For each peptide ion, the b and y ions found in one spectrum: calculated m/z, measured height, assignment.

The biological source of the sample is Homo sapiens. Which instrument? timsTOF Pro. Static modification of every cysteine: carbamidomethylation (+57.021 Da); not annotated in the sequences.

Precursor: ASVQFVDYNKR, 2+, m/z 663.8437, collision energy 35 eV
258.145 55 b3
386.203 46 b4
533.272 38 b5
580.320 68 y4
632.340 73 b6
695.347 100 y5
794.416 53 y6
941.484 45 y7
1069.542 10 y8

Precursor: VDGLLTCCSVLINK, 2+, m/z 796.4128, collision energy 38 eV
261.156 98 y2
272.124 76 b3
374.240 100 y3
385.208 65 b4
487.324 76 y4
498.292 70 b5
586.392 63 y5
599.340 33 b6
673.424 30 y6
759.371 42 b7
833.455 34 y7
993.486 43 y8
1094.533 38 y9
1207.617 42 y10
1218.586 32 b11
1320.701 33 y11
1331.670 41 b12
1377.723 19 y12

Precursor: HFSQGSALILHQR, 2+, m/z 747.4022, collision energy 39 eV
285.135 100 b2
303.178 21 y2
372.167 29 b3
440.236 25 y3
500.225 19 b4
553.320 69 y4
557.247 22 b5
644.279 12 b6
666.405 16 y5
715.316 17 b7
779.489 13 y6
828.400 18 b8
850.526 23 y7
937.558 17 y8
941.484 10 b9
994.579 38 y9
1122.638 8 y10
1191.627 19 b11
1209.670 15 y11
1356.738 16 y12

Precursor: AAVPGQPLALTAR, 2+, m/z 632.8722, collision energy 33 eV
242.150 26 b3
339.203 22 b4
347.204 22 y3
460.288 9 y4
524.283 10 b6
531.325 23 y5
644.409 26 y6
741.462 100 y7
805.457 9 b9
869.520 17 y8
926.542 35 y9
1023.595 24 y10

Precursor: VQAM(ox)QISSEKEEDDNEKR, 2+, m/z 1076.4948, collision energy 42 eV
228.134 68 b2
303.214 30 y2
546.299 100 y4
661.326 29 y5
905.396 12 y7
1034.438 52 y8

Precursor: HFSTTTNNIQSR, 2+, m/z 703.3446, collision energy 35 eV
262.151 11 y2
285.135 100 b2
372.167 54 b3
390.210 14 y3
473.214 39 b4
503.294 6 y4
574.262 26 b5
617.337 43 y5
675.310 13 b6
731.379 23 y6
789.353 45 b7
832.427 54 y7
903.396 4 b8
933.475 23 y8
1016.480 21 b9
1034.522 23 y9
1121.555 69 y10
1231.570 5 b11
1268.623 62 y11